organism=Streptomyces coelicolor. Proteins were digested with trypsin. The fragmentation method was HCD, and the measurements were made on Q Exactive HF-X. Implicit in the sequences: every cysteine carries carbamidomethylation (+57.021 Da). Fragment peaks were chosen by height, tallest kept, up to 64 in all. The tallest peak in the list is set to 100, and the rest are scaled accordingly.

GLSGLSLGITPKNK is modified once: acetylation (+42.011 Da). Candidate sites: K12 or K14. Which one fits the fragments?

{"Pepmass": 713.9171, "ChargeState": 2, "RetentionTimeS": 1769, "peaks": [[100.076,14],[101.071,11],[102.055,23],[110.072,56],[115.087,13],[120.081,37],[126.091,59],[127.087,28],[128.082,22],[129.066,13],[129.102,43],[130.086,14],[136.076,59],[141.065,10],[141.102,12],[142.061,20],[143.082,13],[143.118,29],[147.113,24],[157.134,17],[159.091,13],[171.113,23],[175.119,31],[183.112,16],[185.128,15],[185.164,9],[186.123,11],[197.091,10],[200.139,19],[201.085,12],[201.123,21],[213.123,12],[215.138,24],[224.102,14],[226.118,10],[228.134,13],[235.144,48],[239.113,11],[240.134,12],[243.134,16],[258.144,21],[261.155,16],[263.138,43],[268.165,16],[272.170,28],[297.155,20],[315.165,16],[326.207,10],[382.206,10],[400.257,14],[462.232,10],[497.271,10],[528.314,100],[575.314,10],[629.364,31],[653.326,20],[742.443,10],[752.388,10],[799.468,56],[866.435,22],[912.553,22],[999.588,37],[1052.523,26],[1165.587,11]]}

Fits K12, not K14: y(1) at 147.113 and y(2) at 261.155. Result: site K12, GLSGLSLGITPK[Acetyl]NK.

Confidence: confident
Interpreted peaks:
y(4) 528.314
immonium K(ac)-NH3 126.091
y(7) 799.468
y(1)-H2O 129.102
y(9) 999.588
y(5) 629.364
a(2) 143.118
y(1) 147.113
b(2) 171.113
y(8) 912.553
b(3) 258.144
b(4)-H2O 297.155
b(4) 315.165
y(2) 261.155
y(1)-NH3 130.086
b(3)-H2O 240.134
PK[Acetyl]N internal 382.206
y(6) 742.443
b(6)-H2O 497.271